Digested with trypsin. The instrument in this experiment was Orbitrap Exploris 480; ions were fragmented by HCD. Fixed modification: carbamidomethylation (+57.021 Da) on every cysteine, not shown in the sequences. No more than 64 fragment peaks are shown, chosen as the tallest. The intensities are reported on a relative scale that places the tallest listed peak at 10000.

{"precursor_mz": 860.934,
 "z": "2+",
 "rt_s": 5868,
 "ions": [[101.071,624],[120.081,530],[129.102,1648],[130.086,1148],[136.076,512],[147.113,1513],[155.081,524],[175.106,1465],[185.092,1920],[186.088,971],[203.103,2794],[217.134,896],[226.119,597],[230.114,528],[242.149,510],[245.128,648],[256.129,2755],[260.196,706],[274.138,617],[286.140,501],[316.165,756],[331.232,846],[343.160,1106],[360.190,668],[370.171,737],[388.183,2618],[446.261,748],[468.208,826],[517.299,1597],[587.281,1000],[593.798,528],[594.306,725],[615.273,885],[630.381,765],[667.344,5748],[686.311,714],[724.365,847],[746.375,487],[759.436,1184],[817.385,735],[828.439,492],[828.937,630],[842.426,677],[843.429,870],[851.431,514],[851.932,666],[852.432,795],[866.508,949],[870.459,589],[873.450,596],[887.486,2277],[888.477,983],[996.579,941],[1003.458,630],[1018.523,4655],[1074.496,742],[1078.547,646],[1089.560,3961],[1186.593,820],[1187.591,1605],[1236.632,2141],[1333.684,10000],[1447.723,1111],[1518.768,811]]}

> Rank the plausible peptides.
TTANPFAMQEIADALK - 99%

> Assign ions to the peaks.
1333.684 y12; 667.344 y12 2+; 1018.523 y9; 1089.560 y10; 203.103 b2; 256.129 b3-H2O; 388.183 b4; 887.486 y8; 1236.632 y11; 185.092 b2-H2O; 129.102 y1-H2O; 517.299 y5; 147.113 y1; 175.106 a2; 130.086 y1-NH3; 1447.723 y13; 186.088 AN internal; 217.134 PF-CO internal; 615.273 b6-NH3; 724.365 y13 2+; 331.232 y3; 468.208 b5-NH3; 1518.768 y14; 852.432 parent-H2O 2+ iso1; 630.381 y6; 316.165 PFA internal; 446.261 y4; 370.171 b4-H2O; 686.311 b7-NH3; 260.196 y2; 360.190 a4; 851.932 parent-H2O 2+; 245.128 PF internal; 101.071 imm. Q; 274.138 b3; 870.459 y8-NH3; 120.081 imm. F

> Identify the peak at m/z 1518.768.
What appears at m/z 1518.768 is y14, namely the last 14 residues (ANPFAMQEIADALK), charge 1+.

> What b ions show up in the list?
b2, b3 and b4.

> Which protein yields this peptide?
chorismate mutase (aroF_2, A0A6N2XJQ2, Bacteroides intestinalis), residues 111 to 126; number of other genes with the same peptide: 4.